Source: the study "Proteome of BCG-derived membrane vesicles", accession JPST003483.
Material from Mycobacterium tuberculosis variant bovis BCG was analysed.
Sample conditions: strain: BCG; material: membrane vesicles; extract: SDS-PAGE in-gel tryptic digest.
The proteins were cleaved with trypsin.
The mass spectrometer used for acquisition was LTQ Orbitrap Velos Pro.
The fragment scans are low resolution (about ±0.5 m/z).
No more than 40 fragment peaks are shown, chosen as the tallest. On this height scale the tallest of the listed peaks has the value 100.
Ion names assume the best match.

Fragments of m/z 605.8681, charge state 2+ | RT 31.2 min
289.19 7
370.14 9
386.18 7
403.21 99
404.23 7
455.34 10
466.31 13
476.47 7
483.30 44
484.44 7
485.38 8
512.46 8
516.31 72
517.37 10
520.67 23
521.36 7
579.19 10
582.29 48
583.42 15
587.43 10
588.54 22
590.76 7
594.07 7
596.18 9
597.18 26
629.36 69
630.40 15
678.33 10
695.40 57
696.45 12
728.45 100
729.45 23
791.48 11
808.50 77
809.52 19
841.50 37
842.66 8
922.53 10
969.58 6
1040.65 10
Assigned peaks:
289.19 → y2 +NR
403.21 → y3 +N
516.31 → y4 +L
629.36 → y5 +L
728.45 → y6 +V
841.50 → y7 +I
969.58 → y8 +Q
485.38 → y8²⁺
1040.65 → y9 +A
370.14 → b4
483.30 → b5 +I
582.29 → b6 +V
695.40 → b7 +L
808.50 → b8 +L
922.53 → b9 +N
386.18 → y3-NH3
466.31 → b5-NH3
678.33 → b7-NH3
791.48 → b8-NH3
597.18 → parent-H2O²⁺
404.23 → y3 iso1
484.44 → b5 iso1
517.37 → y4 iso1
583.42 → b6 iso1
630.40 → y5 iso1
696.45 → b7 iso1
729.45 → y6 iso1
809.52 → b8 iso1
842.66 → y7 iso1
Match: AVAQIVLLNNR
Certainty: confident
Modified residues: none | Chemical formula: C53H95N17O15 | Calculated mass: 1209.7194 Da | Matched intensity: 87% | Bond coverage: 8 of 10 | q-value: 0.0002 | Protein match: Calcium-transporting ATPase CtpE (ctpE, P9WPT1) | Residues: 562-572 | Species: Mycobacterium tuberculosis | Measured neutral mass: 1209.722 Da